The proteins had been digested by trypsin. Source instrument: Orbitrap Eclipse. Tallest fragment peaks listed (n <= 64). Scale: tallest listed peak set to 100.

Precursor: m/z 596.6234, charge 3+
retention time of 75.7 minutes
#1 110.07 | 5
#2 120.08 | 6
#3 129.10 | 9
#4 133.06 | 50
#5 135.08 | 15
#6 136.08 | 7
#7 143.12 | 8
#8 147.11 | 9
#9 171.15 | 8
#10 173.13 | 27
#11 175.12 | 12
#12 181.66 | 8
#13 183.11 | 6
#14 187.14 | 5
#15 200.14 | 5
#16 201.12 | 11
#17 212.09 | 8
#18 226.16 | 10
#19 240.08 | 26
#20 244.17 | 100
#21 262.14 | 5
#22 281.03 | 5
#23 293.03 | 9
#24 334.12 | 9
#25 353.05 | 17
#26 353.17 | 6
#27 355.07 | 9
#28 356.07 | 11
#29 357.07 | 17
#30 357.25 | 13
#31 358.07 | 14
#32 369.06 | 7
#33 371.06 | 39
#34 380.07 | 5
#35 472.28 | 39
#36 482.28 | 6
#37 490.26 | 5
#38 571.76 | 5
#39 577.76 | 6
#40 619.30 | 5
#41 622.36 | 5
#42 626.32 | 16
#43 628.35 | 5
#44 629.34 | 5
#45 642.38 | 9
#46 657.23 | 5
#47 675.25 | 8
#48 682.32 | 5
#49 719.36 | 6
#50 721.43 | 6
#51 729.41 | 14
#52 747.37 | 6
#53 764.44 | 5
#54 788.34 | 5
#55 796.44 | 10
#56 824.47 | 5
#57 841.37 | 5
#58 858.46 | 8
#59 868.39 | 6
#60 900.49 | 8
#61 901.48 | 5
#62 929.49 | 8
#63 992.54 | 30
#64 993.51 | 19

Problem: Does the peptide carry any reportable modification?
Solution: No.

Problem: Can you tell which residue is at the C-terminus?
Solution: Lysine, i.e. K.

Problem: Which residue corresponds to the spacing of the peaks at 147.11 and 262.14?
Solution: The step is 115.03; aspartate (D) has residue mass 115.03 and matches it.

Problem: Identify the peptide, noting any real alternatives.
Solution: EATDEELAAESGIPIDK, near certain

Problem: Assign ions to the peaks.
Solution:
* 129.10 = y(1)-H2O
* 147.11 = y(1)
* 262.14 = y(2)
* 472.28 = y(4)
* 642.38 = y(6)
* 657.23 = b(6)-H2O
* 675.25 = b(6)
* 729.41 = y(7)
* 788.34 = b(7)
* 841.37 = b(8)-H2O
* 858.46 = y(8)
* 929.49 = y(9)

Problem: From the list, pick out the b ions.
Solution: b6 and b7.

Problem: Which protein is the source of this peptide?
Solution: RNA polymerase sigma factor SigB (sigB, P9WGI5), residues 188 to 204.

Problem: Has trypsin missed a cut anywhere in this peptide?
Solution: No.